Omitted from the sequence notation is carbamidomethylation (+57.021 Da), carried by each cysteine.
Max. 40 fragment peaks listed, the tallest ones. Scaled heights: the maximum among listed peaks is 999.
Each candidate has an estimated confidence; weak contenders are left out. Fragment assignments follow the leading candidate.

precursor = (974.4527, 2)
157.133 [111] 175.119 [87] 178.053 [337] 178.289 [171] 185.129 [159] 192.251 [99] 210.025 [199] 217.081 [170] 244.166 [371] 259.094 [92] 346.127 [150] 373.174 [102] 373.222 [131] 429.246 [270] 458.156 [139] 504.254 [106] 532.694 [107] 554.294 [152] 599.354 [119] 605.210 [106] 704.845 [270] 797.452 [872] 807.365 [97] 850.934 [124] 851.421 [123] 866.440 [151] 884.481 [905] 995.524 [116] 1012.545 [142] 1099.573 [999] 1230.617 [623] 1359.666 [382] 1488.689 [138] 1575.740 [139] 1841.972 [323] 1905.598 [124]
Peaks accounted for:
- 244.17: y2 +PK
- 429.25: y4 +GQ
- 599.35: y6 +GL
- 797.45: y8 +PT
- 884.48: y9 +S
- 1012.55: y10 +Q
- 1099.57: y11 +S
- 1230.62: y12 +M
- 1359.67: y13 +E
- 1488.69: y14 +E
- 1575.74: y15 +S
- 373.17: b4
- 995.52: y10-17
- 217.08: int SE
- 259.09: int EE
- 346.13: int SEE
- 554.29: int PTGLGQ
Top candidate: LSGDSEEMSQSPTGLGQPK
Confidence in the match: secure
Precursor error: +0.9 ppm
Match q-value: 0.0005
Measured neutral mass: 1946.891 Da
Stretches of unproven order: L1-D4, P12-T13, G14-L15, G16-Q17, P18-K19

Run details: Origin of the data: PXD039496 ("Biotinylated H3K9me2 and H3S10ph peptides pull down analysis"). Organism(s): Mus musculus. Sample details: strain: EGFP-SSC cell line; material: spermatogonial stem cell lysate; treatment: H3K9me2 peptide bait; time: 48 h differentiation co-culture; extract: biotin-streptavidin peptide pull-down, on-bead digest. Proteins were digested with trypsin. What were the spectra measured on? Orbitrap Fusion Lumos. Charge deconvolution was applied to those fragments whose charge was readable.